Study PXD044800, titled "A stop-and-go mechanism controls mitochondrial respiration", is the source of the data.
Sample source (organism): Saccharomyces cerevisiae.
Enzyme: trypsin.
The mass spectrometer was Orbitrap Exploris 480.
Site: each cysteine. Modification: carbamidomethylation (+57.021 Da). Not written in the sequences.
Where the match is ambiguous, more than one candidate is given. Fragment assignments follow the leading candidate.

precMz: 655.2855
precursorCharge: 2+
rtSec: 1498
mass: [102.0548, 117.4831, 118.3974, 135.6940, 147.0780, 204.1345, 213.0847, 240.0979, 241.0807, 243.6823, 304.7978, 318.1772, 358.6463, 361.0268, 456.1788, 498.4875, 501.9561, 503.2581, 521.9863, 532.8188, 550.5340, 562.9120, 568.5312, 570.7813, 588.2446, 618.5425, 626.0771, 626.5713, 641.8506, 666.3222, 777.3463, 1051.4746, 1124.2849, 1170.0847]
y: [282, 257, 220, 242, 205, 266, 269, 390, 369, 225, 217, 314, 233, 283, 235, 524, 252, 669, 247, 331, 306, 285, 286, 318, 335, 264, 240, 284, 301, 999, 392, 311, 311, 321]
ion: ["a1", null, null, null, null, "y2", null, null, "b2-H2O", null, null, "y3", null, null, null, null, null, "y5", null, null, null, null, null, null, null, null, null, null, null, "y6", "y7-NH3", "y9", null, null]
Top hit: EEEQQYGQNGK (99%)
Monoisotopic mass: 1308.5582 Da
Precursor error: -1.4 ppm
Cleavages seen: 5 of 10
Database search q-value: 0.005
Protein: PUP1 protein homolog (YIL077C, P40508)
Position in protein: 5-15
Species: Saccharomyces cerevisiae
Neutral mass: 1308.556 Da
Order not shown by the fragments: E3-Q5, G7-Q8, G10-K11